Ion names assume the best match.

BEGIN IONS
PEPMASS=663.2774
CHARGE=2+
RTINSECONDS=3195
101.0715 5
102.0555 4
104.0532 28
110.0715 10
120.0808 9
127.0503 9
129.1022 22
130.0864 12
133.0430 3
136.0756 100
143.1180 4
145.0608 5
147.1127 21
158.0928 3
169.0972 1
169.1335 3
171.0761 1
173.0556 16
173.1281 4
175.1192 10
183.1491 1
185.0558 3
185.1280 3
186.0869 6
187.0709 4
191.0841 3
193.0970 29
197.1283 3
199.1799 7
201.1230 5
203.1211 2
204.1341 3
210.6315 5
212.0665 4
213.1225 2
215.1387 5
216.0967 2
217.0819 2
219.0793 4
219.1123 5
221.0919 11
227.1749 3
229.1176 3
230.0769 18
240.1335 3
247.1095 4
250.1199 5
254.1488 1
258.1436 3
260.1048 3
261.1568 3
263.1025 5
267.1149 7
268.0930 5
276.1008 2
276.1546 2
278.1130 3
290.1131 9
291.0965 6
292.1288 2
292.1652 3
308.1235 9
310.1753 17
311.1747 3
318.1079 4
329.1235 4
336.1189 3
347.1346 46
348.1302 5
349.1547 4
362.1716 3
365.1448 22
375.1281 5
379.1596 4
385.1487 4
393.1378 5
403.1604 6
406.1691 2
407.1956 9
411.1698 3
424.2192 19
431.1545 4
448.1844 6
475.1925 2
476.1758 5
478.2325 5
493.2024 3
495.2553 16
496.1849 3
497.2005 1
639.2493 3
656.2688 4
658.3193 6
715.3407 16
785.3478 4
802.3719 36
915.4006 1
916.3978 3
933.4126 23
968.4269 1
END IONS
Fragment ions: 104.0532 [M immonium] | 129.1022 [y1-H2O] | 130.0864 [y1-NH3] | 136.0756 [Y immonium] | 145.0608 [a2] | 147.1127 [y1] | 158.0928 [int(AN-CO)] | 173.0556 [b2] | 186.0869 [int(AN)] | 191.0841 [int(MS-CO)] | 193.0970 [int(GY-CO)] | 212.0665 [b3-H2O] | 219.0793 [int(MS)] | 221.0919 [int(GY)] | 230.0769 [b3] | 250.1199 [int(NY-CO)] | 276.1008 [int(MSG)] | 278.1130 [int(NY)] | 290.1131 [int(SGY-H2O)] | 292.1288 [int(GYA)] | 292.1652 [y2-H2O] | 308.1235 [int(SGY)] | 310.1753 [y2] | 336.1189 [int(DGY)] | 365.1448 [a4] | 375.1281 [b4-H2O] | 379.1596 [int(SGYA)] | 393.1378 [b4] | 406.1691 [int(GYAN)] | 407.1956 [y3-NH3] | 424.2192 [y3] | 478.2325 [y4-NH3] | 495.2553 [y4] | 658.3193 [y5] | 715.3407 [y6] | 785.3478 [y7-NH3] | 802.3719 [y7] | 915.4006 [y8-H2O] | 933.4126 [y8]
Best hit: GDGYMSGYANYK
Probability correct: 99%
PTMs: none
Chemical formula: C58H80N14O20S
Calculated mass: 1324.5394 Da
Error: +0.6 ppm
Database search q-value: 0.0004

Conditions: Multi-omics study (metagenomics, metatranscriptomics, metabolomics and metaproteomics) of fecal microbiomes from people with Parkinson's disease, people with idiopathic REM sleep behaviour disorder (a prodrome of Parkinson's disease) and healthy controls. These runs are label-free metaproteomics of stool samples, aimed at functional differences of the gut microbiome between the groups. Sample details: organism: human gut metagenome; material: feces. The digestion used trypsin. Acquisition was done on Q Exactive HF.